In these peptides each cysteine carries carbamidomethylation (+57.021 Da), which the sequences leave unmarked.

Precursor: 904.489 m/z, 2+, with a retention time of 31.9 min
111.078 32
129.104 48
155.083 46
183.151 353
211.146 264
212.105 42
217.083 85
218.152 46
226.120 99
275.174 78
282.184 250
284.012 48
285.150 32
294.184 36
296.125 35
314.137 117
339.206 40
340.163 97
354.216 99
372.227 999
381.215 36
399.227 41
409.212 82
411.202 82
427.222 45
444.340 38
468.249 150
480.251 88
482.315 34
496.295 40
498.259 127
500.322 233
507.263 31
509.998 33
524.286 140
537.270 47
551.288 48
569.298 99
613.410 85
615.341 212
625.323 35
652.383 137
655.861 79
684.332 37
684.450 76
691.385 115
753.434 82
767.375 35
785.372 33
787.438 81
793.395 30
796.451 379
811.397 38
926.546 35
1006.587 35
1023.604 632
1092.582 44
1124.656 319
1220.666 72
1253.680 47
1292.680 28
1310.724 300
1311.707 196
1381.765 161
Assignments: 218.152 y2 +AK, 275.174 y3 +G, 372.227 y4 +P, 500.322 y5 +K, 613.410 y6 +L, 684.450 y7 +A, 926.546 y9 +NQ, 1023.604 y10 +P, 1124.656 y11 +T, 1253.680 y12 +E, 1310.724 y13 +G, 655.861 y13++, 1381.765 y14 +A, 691.385 y14++, 796.451 y16++ +PL, 217.083 b2 +SE, 314.137 b3 +P, 427.222 b4 +L, 498.259 b5 +A, 684.332 b7 +GE, 785.372 b8 +T, 129.104 y1-H2O, 354.216 y4-H2O, 1006.587 y10-NH3, 787.438 y16-H2O++, 296.125 b3-H2O, 409.212 b4-H2O, 480.251 b5-H2O, 537.270 b6-H2O, 767.375 b8-H2O, 399.227 a4, 155.083 internal PG, 183.151 internal PL-CO, 211.146 internal PL, 212.105 internal PN, 226.120 internal PGA, 282.184 internal PLA, 339.206 internal PLAG, 340.163 internal PNQ, 411.202 internal PNQA, 468.249 internal PLAGE, 524.286 internal PNQAL, 569.298 internal PLAGET, 652.383 internal PNQALK
Call: SEPLAGETPNQALKPGAK
ID confidence: 99%
Alternative assignments: none
Modified residues: none
Theoretical neutral mass: 1806.9476 Da
Cleavages seen: 14 of 17
Species: Homo sapiens
Measured neutral mass: 1806.963 Da

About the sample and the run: Species: Homo sapiens. Spectra were acquired by HCD fragmentation.